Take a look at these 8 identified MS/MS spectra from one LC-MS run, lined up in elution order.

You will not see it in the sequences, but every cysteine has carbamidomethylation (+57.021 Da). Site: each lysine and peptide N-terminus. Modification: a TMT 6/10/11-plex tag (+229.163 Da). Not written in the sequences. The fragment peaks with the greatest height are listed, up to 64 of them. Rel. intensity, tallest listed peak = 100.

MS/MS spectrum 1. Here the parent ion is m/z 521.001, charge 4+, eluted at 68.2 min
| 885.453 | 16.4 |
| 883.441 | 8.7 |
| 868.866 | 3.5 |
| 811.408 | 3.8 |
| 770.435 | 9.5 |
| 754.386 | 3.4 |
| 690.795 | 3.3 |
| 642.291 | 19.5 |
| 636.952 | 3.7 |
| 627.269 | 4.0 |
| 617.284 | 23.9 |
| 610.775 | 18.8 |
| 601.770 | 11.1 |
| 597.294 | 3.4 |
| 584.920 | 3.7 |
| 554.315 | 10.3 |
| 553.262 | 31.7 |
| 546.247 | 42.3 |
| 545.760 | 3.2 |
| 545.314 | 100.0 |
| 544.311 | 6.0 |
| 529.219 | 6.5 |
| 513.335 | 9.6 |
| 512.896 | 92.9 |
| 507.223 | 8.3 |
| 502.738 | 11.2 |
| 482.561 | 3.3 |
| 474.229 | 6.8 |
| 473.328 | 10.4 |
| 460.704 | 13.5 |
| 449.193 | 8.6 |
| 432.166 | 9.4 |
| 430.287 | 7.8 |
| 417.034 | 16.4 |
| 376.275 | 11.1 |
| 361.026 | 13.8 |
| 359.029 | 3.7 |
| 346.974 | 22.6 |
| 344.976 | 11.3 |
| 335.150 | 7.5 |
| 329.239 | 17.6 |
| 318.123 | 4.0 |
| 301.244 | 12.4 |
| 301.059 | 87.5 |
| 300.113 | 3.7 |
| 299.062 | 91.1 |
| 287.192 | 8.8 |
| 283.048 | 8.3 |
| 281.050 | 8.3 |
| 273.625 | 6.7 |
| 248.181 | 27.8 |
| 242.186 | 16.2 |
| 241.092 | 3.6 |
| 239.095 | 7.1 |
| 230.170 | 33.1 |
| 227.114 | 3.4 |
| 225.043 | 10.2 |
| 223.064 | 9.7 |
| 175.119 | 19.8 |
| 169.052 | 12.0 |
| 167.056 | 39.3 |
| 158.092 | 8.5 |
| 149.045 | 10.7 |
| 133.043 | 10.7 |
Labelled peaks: 175.12 is y1 +R, 335.15 is y2 +C, 449.19 is y3 +N, 546.25 is y4 +P, 273.63 is y4²⁺, 617.28 is y5 +A, 474.23 is y8²⁺ +SSR, 502.74 is y9²⁺ +G, 553.26 is y10²⁺ +T, 610.78 is y11²⁺ +D, 512.90 is y13³⁺ +CR, 584.92 is y15³⁺ +TD, 329.24 is b1 +V, 430.29 is b2 +T, 545.31 is b3 +D, 158.09 is y1-NH3, 318.12 is y2-NH3, 432.17 is y3-NH3, 529.22 is y4-NH3, 601.77 is y11-H2O²⁺, 301.24 is a1, 133.04 is imm C(cam), 230.17 is whole tag
Suggested sequence: VTDCRDTGSSRAPNCR
Confidence in the match: 0.99
Next best: -

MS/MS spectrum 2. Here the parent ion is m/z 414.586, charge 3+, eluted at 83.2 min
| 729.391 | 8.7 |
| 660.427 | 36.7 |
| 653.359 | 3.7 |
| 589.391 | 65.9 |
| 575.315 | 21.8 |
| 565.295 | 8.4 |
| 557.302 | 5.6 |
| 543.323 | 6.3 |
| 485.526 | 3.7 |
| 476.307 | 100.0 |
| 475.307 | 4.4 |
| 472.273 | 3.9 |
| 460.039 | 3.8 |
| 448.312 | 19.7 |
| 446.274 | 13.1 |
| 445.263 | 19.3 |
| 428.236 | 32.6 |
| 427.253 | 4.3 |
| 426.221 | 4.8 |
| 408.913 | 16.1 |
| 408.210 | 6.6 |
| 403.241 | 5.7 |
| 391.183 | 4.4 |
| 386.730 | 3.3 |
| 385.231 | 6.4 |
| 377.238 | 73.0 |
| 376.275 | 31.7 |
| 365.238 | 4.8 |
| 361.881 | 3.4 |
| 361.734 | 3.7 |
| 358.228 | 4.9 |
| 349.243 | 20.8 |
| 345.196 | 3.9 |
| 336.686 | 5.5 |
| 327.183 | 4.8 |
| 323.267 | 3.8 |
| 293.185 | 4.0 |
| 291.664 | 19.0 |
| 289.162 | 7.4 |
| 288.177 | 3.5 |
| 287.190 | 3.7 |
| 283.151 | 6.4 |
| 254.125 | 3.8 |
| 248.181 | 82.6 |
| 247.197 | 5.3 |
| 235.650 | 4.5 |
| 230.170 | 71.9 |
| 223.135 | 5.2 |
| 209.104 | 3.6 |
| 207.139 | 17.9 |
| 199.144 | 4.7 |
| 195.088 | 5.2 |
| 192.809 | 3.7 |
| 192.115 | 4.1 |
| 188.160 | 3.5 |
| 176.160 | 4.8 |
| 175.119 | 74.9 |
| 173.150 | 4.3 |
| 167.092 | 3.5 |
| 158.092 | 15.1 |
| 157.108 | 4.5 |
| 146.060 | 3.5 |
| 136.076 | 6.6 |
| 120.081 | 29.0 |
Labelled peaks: 175.12 is y1 +R, 445.26 is y4 +GGR, 223.14 is y4²⁺, 291.66 is y5²⁺ +H, 653.36 is y6 +A, 327.18 is y6²⁺, 377.24 is b1 +F, 476.31 is b2 +V, 589.39 is b3 +L, 660.43 is b4 +A, 157.11 is y1-H2O, 158.09 is y1-NH3, 427.25 is y4-H2O, 428.24 is y4-NH3, 565.30 is y5-NH3, 283.15 is y5-NH3²⁺, 349.24 is a1, 448.31 is a2, 408.91 is precursor-NH3³⁺, 167.09 is internal-HG-CO, 195.09 is internal-HG, 209.10 is internal-AH, 408.21 is internal-HGGR, 120.08 is imm F, 230.17 is whole tag
Suggested sequence: FVLAHGGRR
Confidence in the match: 0.99
Next best: -

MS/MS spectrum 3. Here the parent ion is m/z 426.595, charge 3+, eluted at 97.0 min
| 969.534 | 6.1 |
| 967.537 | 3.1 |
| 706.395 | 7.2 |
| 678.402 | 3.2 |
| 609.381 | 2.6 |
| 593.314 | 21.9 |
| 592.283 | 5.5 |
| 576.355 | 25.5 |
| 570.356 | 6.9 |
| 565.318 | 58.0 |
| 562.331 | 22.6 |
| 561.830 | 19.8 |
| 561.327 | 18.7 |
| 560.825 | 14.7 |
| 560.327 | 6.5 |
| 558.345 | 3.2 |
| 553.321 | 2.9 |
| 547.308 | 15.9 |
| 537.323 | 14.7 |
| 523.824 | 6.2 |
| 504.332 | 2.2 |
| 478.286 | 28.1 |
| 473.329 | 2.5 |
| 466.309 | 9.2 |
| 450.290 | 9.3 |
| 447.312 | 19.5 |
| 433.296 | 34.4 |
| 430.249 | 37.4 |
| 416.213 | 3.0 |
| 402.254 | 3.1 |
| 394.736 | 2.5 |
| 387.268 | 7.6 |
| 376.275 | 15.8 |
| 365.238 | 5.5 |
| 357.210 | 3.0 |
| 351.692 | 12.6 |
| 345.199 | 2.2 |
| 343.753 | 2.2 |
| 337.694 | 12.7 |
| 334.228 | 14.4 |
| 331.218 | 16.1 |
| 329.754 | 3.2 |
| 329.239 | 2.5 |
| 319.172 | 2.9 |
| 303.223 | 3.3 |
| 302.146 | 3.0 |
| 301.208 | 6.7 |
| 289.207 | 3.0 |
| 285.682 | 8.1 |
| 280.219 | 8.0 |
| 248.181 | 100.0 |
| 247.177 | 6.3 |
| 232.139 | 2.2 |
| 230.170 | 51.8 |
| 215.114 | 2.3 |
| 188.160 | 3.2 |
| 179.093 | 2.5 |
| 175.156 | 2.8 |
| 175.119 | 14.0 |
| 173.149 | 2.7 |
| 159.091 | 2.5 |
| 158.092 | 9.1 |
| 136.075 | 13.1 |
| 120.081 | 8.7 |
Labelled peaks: 175.12 is y1 +R, 232.14 is y2 +G, 319.17 is y3 +S, 592.28 is y5 +SW, 343.75 is b2²⁺ +KV, 387.27 is b3²⁺ +S, 523.82 is b5²⁺ +WS, 158.09 is y1-NH3, 215.11 is y2-NH3, 302.15 is y3-NH3, 159.09 is imm W, 230.17 is whole tag
Suggested sequence: KVSWSGR
Confidence in the match: 0.90
Next best: -

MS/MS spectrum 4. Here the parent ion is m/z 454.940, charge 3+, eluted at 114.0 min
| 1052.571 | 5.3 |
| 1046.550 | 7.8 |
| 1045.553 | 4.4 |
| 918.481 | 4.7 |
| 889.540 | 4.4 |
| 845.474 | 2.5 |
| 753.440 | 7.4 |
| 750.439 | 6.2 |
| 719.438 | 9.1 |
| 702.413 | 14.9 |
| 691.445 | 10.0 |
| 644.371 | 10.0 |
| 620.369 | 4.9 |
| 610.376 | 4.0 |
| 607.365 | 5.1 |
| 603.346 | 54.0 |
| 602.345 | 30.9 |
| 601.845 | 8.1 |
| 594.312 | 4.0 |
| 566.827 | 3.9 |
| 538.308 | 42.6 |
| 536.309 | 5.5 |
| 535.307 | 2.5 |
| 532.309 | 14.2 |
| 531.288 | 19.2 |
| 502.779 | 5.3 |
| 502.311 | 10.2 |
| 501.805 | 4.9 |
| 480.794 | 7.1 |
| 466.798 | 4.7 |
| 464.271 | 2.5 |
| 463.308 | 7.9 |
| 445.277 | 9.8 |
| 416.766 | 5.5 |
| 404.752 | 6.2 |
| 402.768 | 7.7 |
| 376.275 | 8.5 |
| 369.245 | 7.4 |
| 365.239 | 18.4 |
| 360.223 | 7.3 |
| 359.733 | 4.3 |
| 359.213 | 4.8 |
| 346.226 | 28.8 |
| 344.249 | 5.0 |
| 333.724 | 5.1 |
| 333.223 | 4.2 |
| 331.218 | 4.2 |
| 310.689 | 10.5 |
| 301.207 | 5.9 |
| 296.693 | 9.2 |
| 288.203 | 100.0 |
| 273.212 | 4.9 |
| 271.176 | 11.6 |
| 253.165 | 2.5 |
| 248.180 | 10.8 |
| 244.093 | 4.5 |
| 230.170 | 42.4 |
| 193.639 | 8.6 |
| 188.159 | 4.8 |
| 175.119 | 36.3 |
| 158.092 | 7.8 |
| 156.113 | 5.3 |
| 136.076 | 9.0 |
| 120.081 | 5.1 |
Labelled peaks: 175.12 is y1 +R, 288.20 is y2 +L, 531.29 is y5 +GAD, 644.37 is y6 +I, 193.64 is b1²⁺ +R, 620.37 is b3 +YA, 310.69 is b3²⁺, 719.44 is b4 +V, 360.22 is b4²⁺, 416.77 is b5²⁺ +I, 889.54 is b6 +G, 445.28 is b6²⁺, 480.79 is b7²⁺ +A, 538.31 is b8²⁺ +D, 158.09 is y1-NH3, 271.18 is y2-NH3, 532.31 is b2-NH3, 603.35 is b3-NH3, 702.41 is b4-NH3, 691.45 is a4, 244.09 is internal-GAD, 136.08 is imm Y, 230.17 is whole tag
Suggested sequence: RYAVIGADLR
Confidence in the match: 0.99
Next best: -

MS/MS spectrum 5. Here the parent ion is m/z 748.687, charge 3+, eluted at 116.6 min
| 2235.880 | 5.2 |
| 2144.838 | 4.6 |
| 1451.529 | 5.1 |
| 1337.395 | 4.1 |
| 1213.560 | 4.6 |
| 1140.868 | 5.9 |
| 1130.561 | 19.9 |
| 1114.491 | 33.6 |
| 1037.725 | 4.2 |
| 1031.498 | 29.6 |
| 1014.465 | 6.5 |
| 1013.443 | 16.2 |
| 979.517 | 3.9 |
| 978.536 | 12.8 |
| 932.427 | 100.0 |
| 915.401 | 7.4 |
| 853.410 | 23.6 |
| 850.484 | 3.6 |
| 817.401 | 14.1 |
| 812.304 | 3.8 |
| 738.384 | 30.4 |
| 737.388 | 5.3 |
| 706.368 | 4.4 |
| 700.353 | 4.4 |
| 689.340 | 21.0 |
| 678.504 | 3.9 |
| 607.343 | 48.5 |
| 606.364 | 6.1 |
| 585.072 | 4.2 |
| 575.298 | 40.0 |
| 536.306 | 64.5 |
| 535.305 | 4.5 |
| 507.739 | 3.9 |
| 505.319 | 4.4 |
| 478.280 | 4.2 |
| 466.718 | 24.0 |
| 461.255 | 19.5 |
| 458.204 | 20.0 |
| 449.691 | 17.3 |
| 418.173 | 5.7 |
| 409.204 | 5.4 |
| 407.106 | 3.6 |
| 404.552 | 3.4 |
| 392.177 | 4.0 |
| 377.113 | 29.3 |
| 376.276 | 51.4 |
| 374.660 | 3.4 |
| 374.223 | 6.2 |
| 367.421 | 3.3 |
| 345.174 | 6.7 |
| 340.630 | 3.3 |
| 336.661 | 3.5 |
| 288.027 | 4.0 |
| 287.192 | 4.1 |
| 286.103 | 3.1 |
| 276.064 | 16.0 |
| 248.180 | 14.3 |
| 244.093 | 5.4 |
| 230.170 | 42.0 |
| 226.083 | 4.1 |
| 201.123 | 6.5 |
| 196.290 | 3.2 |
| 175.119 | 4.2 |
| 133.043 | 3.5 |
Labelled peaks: 376.28 is y1 +K, 536.31 is y2 +C, 607.34 is y3 +A, 738.38 is y4 +M, 853.41 is y5 +D, 1013.44 is y6 +C, 1114.49 is y7 +T, 1213.56 is y8 +V, 287.19 is b1 +G, 374.22 is b2 +S, 461.26 is b3 +S, 575.30 is b4 +N, 689.34 is b5 +N, 817.40 is b6 +Q, 932.43 is b7 +D, 1031.50 is b8 +V, 1130.56 is b9 +V, 915.40 is b7-NH3, 1014.47 is b8-NH3, 201.12 is internal-VT, 244.09 is internal-QD, 276.06 is internal-CD, 377.11 is internal-TCD, 407.11 is internal-CDM, 133.04 is imm C(cam), 230.17 is whole tag
Suggested sequence: GSSNNQDVVTCDMACK
Confidence in the match: 0.99
Next best: -

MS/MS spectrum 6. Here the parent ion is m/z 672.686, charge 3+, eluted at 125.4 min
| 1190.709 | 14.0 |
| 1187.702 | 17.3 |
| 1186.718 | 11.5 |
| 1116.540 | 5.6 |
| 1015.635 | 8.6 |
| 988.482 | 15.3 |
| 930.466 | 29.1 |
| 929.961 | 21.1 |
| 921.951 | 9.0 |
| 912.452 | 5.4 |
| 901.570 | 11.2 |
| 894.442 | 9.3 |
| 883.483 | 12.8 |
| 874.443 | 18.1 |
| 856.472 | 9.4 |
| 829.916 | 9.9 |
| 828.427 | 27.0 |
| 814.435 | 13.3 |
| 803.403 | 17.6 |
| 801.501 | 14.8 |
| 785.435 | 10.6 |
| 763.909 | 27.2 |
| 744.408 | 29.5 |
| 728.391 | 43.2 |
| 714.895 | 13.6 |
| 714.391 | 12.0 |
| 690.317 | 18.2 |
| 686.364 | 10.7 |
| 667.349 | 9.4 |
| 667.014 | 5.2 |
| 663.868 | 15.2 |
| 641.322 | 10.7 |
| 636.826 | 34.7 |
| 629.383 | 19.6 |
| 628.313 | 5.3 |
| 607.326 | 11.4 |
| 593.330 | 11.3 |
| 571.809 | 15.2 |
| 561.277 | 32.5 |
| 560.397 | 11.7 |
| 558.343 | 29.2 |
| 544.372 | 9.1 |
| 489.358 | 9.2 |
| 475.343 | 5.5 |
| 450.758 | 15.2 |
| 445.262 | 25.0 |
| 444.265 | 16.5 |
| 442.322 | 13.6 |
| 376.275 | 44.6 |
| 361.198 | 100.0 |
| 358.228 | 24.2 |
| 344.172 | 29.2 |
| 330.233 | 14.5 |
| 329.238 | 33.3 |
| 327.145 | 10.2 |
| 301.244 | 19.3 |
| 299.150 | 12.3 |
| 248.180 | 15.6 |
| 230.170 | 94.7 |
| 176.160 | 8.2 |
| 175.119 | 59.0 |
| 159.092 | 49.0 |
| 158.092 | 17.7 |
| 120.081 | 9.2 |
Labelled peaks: 175.12 is y1 +R, 361.20 is y2 +W, 561.28 is y4 +AE, 690.32 is y5 +E, 803.40 is y6 +L, 874.44 is y7 +A, 988.48 is y8 +N, 1116.54 is y9 +Q, 636.83 is y10²⁺ +R, 829.92 is y14²⁺, 358.23 is b1 +Q, 445.26 is b2 +S, 558.34 is b3 +I, 629.38 is b4 +A, 744.41 is b5 +D, 450.76 is b6²⁺ +R, 571.81 is b8²⁺ +QN, 607.33 is b9²⁺ +A, 663.87 is b10²⁺ +L, 728.39 is b11²⁺ +E, 763.91 is b12²⁺ +A, 828.43 is b13²⁺ +E, 158.09 is y1-NH3, 344.17 is y2-NH3, 628.31 is y10-NH3²⁺, 883.48 is b6-NH3, 330.23 is a1, 667.01 is precursor-NH3³⁺, 159.09 is imm W, 230.17 is whole tag, 667.35 is precursor-NH3³⁺ iso1
Suggested sequence: QSIADRQNALEAEWR
Confidence in the match: 0.99
Next best: -

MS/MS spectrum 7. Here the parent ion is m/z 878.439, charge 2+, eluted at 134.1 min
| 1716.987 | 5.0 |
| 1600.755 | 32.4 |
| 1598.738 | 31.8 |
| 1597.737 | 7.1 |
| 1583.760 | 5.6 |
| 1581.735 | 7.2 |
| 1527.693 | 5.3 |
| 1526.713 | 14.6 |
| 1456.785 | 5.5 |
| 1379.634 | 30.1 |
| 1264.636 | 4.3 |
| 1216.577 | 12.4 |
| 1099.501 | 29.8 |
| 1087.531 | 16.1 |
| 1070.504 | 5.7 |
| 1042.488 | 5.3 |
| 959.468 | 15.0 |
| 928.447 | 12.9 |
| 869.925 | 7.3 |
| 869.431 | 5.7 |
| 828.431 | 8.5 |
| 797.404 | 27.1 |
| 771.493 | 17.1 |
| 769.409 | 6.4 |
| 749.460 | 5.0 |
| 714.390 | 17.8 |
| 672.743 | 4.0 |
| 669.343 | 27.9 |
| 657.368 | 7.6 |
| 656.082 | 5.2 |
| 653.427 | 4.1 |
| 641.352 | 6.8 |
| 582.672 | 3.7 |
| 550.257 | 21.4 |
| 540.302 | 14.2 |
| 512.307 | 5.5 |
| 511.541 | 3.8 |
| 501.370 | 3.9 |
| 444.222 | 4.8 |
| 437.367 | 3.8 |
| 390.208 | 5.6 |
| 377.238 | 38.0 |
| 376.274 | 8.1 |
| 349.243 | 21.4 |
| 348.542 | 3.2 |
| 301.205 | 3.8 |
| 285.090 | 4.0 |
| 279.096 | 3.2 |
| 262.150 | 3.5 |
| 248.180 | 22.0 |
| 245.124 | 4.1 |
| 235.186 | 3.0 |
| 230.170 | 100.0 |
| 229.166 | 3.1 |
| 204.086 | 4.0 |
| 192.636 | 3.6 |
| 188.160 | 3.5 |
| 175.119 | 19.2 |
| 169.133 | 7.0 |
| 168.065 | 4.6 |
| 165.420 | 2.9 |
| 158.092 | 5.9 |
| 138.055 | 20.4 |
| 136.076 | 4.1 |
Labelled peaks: 175.12 is y1 +R, 262.15 is y2 +S, 390.21 is y4 +GA, 657.37 is y7 +PVA, 714.39 is y8 +G, 828.43 is y9 +N, 959.47 is y10 +M, 1087.53 is y11 +Q, 1216.58 is y12 +E, 1379.63 is y13 +Y, 377.24 is b1 +F, 540.30 is b2 +Y, 669.34 is b3 +E, 797.40 is b4 +Q, 928.45 is b5 +M, 1042.49 is b6 +N, 1099.50 is b7 +G, 158.09 is y1-NH3, 245.12 is y2-NH3, 444.22 is y5-NH3, 1070.50 is y11-NH3, 349.24 is a1, 512.31 is a2, 641.35 is a3, 769.41 is a4, 869.43 is precursor-H2O²⁺, 869.93 is precursor-NH3²⁺, 136.08 is imm Y, 230.17 is whole tag
Suggested sequence: FYEQMNGPVAGASR
Confidence in the match: 0.99
Next best: -

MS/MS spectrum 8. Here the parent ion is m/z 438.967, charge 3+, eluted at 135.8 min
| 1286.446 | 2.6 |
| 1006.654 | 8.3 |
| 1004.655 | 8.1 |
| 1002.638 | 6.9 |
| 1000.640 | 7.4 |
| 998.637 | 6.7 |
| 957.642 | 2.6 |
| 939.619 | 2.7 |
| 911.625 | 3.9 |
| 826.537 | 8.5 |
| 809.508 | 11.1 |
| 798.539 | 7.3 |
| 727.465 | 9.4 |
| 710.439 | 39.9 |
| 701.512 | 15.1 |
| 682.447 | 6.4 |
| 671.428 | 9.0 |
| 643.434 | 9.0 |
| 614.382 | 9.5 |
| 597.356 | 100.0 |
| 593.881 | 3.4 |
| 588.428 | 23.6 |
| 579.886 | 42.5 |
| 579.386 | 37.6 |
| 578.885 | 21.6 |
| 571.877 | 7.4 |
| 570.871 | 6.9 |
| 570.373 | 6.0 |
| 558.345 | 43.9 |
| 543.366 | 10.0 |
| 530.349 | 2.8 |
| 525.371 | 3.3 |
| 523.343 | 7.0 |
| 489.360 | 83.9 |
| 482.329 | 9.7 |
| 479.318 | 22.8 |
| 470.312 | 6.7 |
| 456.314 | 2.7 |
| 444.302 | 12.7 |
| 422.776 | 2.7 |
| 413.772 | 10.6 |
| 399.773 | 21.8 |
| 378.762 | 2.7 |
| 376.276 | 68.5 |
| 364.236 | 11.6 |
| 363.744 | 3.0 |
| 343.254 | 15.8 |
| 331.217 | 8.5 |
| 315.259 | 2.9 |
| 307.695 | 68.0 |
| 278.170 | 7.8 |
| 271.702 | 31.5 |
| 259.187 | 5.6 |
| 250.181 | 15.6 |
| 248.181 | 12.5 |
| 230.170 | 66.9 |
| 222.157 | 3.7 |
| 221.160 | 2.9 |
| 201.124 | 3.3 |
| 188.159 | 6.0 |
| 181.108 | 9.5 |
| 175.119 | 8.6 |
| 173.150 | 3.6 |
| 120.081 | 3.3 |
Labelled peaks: 376.28 is y1 +K, 489.36 is y2 +L, 588.43 is y3 +V, 701.51 is y4 +L, 343.25 is b1 +L, 250.18 is b2²⁺ +R, 614.38 is b3 +D, 307.70 is b3²⁺, 727.47 is b4 +L, 364.24 is b4²⁺, 826.54 is b5 +V, 413.77 is b5²⁺, 939.62 is b6 +L, 470.31 is b6²⁺, 482.33 is b2-NH3, 597.36 is b3-NH3, 710.44 is b4-NH3, 809.51 is b5-NH3, 315.26 is a1, 798.54 is a5, 911.63 is a6, 230.17 is whole tag
Suggested sequence: LRDLVLK
Confidence in the match: 0.99
Next best: -

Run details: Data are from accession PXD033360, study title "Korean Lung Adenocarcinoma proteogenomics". The sample was sourced from Homo sapiens. Experimental condition: material: lung tissue; clinical group: never-smoker lung adenocarcinoma without EGFR or ALK alteration; extract: tryptic peptides, high-pH reversed-phase fraction, global proteome; fraction: 24. Enzyme: trypsin. Instrument: Q Exactive; fragmentation: HCD.